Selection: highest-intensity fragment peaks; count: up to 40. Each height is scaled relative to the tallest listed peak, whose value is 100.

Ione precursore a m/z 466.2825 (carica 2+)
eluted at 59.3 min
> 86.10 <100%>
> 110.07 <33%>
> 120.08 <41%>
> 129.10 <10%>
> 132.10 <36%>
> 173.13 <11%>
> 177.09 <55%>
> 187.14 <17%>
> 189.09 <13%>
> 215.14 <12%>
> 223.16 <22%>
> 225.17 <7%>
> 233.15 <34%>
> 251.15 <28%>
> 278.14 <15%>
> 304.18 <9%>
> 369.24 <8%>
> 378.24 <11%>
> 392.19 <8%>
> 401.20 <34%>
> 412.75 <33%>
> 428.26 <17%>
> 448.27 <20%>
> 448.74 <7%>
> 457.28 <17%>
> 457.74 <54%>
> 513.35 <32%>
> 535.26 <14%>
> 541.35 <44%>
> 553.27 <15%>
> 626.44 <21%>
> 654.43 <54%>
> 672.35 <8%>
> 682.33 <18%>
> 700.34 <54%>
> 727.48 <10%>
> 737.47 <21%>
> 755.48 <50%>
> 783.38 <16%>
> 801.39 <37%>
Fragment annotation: 177.09 = y2 +SA | 278.14 = y3 +T | 428.26 = b4 | 541.35 = b5 +I | 654.43 = b6 +L | 755.48 = b7 +T | 378.24 = b7(2+) | 737.47 = b7-H2O | 369.24 = b7-H2O(2+) | 412.75 = b8-H2O(2+) | 513.35 = a5 | 626.44 = a6 | 727.48 = a7 | 457.28 = prec-H2O(2+) | 187.14 = internal LT-CO | 189.09 = internal TS | 215.14 = internal LT | 86.10 = imm L/I
Peptide candidates:
1. RLASILTSA, secure, 99%
Chemical formula: C40H74N12O13
Error: +0.7 ppm
Bonds covered: 4 of 8
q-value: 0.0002
Protein: Bifunctional coenzyme A synthase (COASY, Q13057)
Protein positions: 21-29
Residues the ladder does not order: R1-S4, S8-A9

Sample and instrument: The analysed material came from Homo sapiens. Sample conditions: run type: fraction series; strain: SK-N-MC expressing HLA-A*02:01; material: cells; health: Ewing sarcoma; treatment: interferon gamma; dose: 100 IU/mL; time: 24 h; extract: HLA class I peptides (bb7.2 immunoprecipitation); fraction: 1. The peptides were measured without protease digestion. Instrument: Orbitrap Fusion; fragmentation: HCD.